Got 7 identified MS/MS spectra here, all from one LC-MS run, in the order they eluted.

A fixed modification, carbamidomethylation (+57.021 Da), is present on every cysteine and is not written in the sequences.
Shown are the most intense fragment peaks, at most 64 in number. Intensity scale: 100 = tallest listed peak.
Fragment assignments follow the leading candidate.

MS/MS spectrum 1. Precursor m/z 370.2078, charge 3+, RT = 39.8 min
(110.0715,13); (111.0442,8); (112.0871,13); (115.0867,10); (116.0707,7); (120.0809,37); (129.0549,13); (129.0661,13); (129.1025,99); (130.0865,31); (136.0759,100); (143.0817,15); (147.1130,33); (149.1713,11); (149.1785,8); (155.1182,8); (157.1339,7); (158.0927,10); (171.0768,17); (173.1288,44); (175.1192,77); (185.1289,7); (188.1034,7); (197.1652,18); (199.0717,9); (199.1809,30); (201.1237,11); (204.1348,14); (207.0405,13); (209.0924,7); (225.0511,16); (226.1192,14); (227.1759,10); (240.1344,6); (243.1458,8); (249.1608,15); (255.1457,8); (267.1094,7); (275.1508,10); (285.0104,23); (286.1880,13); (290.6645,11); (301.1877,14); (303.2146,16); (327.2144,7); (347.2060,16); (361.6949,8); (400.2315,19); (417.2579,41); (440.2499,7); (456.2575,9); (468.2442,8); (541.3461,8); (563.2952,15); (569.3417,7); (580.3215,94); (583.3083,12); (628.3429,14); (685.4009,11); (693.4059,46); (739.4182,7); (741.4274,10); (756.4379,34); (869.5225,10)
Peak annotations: 175.1192 -> y1, 303.2146 -> y2, 417.2579 -> y3, 580.3215 -> y4, 290.6645 -> y4^2+, 693.4059 -> y5, 347.2060 -> y5^2+, 158.0927 -> y1-NH3, 286.1880 -> y2-NH3, 400.2315 -> y3-NH3, 563.2952 -> y4-NH3, 199.0717 -> b2-NH3, 188.1034 -> a2, 112.0871 -> immonium R-NH3, 136.0759 -> immonium Y
Ranked matches:
* NTSIIYNKR (confidence 99%)
Likely interfering peptide: KILAVREPGK (3+, m/z 370.90): 147.1130 -> y1, 204.1348 -> y2, 301.1877 -> y3, 685.4009 -> y6, 756.4379 -> y7, 869.5225 -> y8

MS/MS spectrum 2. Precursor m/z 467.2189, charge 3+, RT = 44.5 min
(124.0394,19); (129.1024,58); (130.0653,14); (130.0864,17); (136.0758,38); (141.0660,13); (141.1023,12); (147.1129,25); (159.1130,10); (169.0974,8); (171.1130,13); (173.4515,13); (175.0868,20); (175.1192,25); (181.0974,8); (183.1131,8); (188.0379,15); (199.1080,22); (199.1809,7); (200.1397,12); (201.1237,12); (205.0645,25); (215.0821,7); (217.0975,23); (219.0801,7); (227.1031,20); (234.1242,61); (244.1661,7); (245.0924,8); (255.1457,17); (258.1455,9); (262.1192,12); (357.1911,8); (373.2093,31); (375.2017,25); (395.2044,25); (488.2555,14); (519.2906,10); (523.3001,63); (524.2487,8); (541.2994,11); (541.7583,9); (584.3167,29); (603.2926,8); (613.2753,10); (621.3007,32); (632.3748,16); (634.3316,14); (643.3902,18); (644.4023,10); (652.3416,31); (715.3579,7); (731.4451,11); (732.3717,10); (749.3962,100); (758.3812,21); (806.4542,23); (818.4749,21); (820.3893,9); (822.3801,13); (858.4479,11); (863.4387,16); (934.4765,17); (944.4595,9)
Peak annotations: 147.1129 -> y1, 523.3001 -> y4, 652.3416 -> y5, 749.3962 -> y6, 375.2017 -> y6^2+, 863.4387 -> y7, 934.4765 -> y8, 262.1192 -> b2, 129.1024 -> y1-H2O, 130.0864 -> y1-NH3, 634.3316 -> y5-H2O, 732.3717 -> y6-NH3, 245.0924 -> b2-NH3, 234.1242 -> a2, 603.2926 -> internal-PEGYR, 136.0758 -> immonium Y
Ranked matches:
* NFGM[Oxidation]ANPEGYRK (confidence 99%)

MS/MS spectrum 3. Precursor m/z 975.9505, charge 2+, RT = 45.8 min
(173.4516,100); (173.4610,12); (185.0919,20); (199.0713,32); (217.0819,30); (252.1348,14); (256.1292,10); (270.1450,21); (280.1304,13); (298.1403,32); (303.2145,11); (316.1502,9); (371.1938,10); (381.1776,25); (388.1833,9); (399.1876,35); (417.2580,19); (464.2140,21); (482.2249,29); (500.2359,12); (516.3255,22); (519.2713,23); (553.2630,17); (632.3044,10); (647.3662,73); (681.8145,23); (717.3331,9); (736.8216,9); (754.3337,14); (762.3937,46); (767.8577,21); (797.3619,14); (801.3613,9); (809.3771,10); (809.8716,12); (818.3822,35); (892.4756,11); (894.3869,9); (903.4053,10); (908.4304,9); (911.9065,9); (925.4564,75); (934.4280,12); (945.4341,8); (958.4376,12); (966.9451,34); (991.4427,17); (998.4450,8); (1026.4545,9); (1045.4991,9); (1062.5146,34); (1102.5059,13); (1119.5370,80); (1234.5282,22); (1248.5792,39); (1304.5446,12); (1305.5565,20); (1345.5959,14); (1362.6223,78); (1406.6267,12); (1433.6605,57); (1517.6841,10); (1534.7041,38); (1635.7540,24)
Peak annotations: 303.2145 -> y2, 417.2580 -> y3, 516.3255 -> y4, 647.3662 -> y5, 762.3937 -> y6, 925.4564 -> y7, 1062.5146 -> y8, 1119.5370 -> y9, 1248.5792 -> y10, 1362.6223 -> y11, 681.8145 -> y11^2+, 1433.6605 -> y12, 717.3331 -> y12^2+, 1534.7041 -> y13, 767.8577 -> y13^2+, 1635.7540 -> y14, 818.3822 -> y14^2+, 217.0819 -> b2, 316.1502 -> b3, 1026.4545 -> b10, 1304.5446 -> b12, 908.4304 -> y7-NH3, 1102.5059 -> y9-NH3, 1345.5959 -> y11-NH3, 1517.6841 -> y13-NH3, 809.3771 -> y14-H2O^2+, 809.8716 -> y14-NH3^2+, 199.0713 -> b2-H2O, 298.1403 -> b3-H2O, 399.1876 -> b4-H2O, 500.2359 -> b5-H2O, 894.3869 -> b16-NH3^2+, 966.9451 -> parent-H2O^2+, 388.1833 -> internal-TTAN
Ranked matches:
* ESVTTANEGHYDMVNRK (confidence 99%)

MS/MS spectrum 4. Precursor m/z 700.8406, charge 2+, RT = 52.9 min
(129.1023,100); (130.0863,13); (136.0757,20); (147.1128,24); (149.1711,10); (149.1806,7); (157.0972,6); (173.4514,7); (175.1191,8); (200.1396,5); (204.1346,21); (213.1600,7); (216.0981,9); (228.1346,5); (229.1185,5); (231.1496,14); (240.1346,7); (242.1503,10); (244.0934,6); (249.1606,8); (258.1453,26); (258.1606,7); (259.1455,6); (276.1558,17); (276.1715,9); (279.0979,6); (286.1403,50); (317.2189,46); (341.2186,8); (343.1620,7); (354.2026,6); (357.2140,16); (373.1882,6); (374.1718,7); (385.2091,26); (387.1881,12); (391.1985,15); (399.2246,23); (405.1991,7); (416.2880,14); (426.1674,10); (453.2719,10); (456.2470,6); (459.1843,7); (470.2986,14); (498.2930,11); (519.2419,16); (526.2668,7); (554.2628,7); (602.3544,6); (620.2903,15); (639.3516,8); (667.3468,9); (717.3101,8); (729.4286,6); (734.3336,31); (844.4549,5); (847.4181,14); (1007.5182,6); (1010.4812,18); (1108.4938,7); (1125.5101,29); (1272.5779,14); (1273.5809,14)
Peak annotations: 147.1128 -> y1, 276.1558 -> y2, 405.1991 -> y3, 519.2419 -> y4, 620.2903 -> y5, 734.3336 -> y6, 847.4181 -> y7, 1010.4812 -> y8, 1272.5779 -> y10, 276.1715 -> b2, 391.1985 -> b3, 554.2628 -> b4, 667.3468 -> b5, 129.1023 -> y1-H2O, 130.0863 -> y1-NH3, 258.1453 -> y2-H2O, 387.1881 -> y3-H2O, 717.3101 -> y6-NH3, 258.1606 -> b2-H2O, 259.1455 -> b2-NH3, 373.1882 -> b3-H2O, 374.1718 -> b3-NH3, 1108.4938 -> b9-NH3, 526.2668 -> a4, 639.3516 -> a5, 426.1674 -> internal-FDY, 459.1843 -> internal-NTNE, 136.0757 -> immonium Y, 1273.5809 -> y10 13C
Ranked matches:
* KFDYINTNEEK (confidence 99%)

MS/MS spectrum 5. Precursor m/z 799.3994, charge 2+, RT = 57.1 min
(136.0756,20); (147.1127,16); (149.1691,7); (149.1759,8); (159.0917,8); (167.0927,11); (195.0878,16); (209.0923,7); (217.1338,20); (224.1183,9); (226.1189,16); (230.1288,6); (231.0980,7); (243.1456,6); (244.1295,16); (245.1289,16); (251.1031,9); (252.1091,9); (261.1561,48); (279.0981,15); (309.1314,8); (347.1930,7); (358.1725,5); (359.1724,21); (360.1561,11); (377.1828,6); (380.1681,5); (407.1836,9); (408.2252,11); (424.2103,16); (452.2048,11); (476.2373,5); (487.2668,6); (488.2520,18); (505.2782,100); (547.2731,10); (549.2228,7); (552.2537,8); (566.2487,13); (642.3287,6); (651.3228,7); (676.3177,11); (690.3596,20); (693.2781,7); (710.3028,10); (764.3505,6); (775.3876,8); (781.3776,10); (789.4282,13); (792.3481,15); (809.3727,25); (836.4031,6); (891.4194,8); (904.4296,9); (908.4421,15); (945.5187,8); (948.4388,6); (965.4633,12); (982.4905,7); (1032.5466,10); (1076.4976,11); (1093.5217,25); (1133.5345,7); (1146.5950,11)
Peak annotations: 147.1127 -> y1, 261.1561 -> y2, 408.2252 -> y3, 505.2782 -> y4, 690.3596 -> y6, 789.4282 -> y7, 945.5187 -> y9, 1032.5466 -> y10, 1146.5950 -> y11, 642.3287 -> y12^2+, 452.2048 -> b4, 566.2487 -> b5, 710.3028 -> b7, 809.3727 -> b8, 908.4421 -> b9, 965.4633 -> b10, 1093.5217 -> b11, 243.1456 -> y2-H2O, 244.1295 -> y2-NH3, 487.2668 -> y4-H2O, 488.2520 -> y4-NH3, 549.2228 -> b5-NH3, 693.2781 -> b7-NH3, 792.3481 -> b8-NH3, 891.4194 -> b9-NH3, 948.4388 -> b10-NH3, 1076.4976 -> b11-NH3, 230.1288 -> a2, 424.2103 -> a4, 781.3776 -> a8, 167.0927 -> internal-GH-CO, 195.0878 -> internal-GH, 217.1338 -> internal-PF-CO, 226.1189 -> internal-QP, 245.1289 -> internal-PF, 252.1091 -> internal-HN, 309.1314 -> internal-GHN, 358.1725 -> internal-NSGV, 359.1724 -> internal-PFN, 380.1681 -> internal-AGHN, 159.0917 -> immonium W
Ranked matches:
* WAGHNSGVVGQPFNK (confidence 99%)

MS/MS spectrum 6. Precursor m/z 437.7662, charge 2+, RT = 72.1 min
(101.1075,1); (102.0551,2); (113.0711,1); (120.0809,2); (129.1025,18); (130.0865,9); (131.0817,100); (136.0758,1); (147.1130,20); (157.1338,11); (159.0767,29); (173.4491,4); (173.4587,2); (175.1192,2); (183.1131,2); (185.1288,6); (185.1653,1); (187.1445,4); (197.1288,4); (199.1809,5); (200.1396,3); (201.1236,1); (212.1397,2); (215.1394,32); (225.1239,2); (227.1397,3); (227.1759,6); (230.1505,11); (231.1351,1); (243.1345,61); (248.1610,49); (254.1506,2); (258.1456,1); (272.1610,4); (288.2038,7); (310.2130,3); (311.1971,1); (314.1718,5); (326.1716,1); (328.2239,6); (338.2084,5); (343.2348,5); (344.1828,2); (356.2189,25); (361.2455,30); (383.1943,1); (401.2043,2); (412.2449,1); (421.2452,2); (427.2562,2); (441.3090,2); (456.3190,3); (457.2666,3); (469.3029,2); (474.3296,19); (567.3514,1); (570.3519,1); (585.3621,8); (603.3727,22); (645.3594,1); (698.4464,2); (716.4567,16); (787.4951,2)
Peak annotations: 147.1130 -> y1, 248.1610 -> y2, 361.2455 -> y3, 474.3296 -> y4, 603.3727 -> y5, 716.4567 -> y6, 787.4951 -> y7, 159.0767 -> b2, 272.1610 -> b3, 401.2043 -> b4, 129.1025 -> y1-H2O, 130.0865 -> y1-NH3, 230.1505 -> y2-H2O, 231.1351 -> y2-NH3, 343.2348 -> y3-H2O, 456.3190 -> y4-H2O, 585.3621 -> y5-H2O, 698.4464 -> y6-H2O, 254.1506 -> b3-H2O, 383.1943 -> b4-H2O, 131.0817 -> a2, 157.1338 -> internal-AL-CO, 185.1288 -> internal-AL, 187.1445 -> internal-LT-CO, 197.1288 -> internal-LT-H2O, 199.1809 -> internal-IL-CO, 215.1394 -> internal-LT, 225.1239 -> internal-LE-H2O, 227.1759 -> internal-IL, 243.1345 -> internal-LE, 310.2130 -> internal-ILT-H2O, 314.1718 -> internal-ALE, 328.2239 -> internal-ILT, 338.2084 -> internal-LEI-H2O, 356.2189 -> internal-LEI, 427.2562 -> internal-ALEI, 457.2666 -> internal-EILT, 469.3029 -> internal-LEIL, 101.1075 -> immonium K, 102.0551 -> immonium E
Ranked matches:
* SALEILTK (confidence 99%)

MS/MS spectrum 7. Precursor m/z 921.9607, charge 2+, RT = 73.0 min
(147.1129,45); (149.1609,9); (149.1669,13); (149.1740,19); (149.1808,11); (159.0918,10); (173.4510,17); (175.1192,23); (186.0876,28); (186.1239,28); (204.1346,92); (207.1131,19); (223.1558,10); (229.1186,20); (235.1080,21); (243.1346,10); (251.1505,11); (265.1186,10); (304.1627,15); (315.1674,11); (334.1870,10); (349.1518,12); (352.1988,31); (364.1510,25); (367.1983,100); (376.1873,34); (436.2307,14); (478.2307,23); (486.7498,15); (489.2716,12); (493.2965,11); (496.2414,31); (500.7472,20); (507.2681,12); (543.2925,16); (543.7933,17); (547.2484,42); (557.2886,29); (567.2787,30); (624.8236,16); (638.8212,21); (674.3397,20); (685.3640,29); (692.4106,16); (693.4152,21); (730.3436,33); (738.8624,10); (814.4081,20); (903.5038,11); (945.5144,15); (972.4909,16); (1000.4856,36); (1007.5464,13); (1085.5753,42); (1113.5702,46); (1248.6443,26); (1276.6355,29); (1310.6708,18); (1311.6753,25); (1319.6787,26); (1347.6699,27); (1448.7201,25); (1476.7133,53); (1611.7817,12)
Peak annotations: 147.1129 -> y1, 204.1346 -> y2, 367.1983 -> y3, 496.2414 -> y4, 567.2787 -> y5, 730.3436 -> y6, 685.3640 -> b6, 814.4081 -> b7, 1000.4856 -> b8, 500.7472 -> b8^2+, 1113.5702 -> b9, 557.2886 -> b9^2+, 1276.6355 -> b10, 638.8212 -> b10^2+, 1347.6699 -> b11, 674.3397 -> b11^2+, 1476.7133 -> b12, 738.8624 -> b12^2+, 186.1239 -> y2-H2O, 478.2307 -> y4-H2O, 972.4909 -> a8, 1085.5753 -> a9, 1248.6443 -> a10, 1319.6787 -> a11, 1448.7201 -> a12, 207.1131 -> internal-YA-CO, 235.1080 -> internal-YA, 364.1510 -> internal-YAE, 159.0918 -> immonium W
Ranked matches:
* KLGRDDEWIYAEYGK (confidence 90%)

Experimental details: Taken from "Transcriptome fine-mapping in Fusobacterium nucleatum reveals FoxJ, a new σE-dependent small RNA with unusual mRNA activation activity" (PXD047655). The sample comes from Fusobacterium nucleatum subsp. nucleatum ATCC 23726. The sample: strain: ATCC 23726; material: cells; genome: NZ_CP028109.1. Peptides were produced with trypsin as the protease. Instrument and fragmentation method: Orbitrap Fusion, HCD.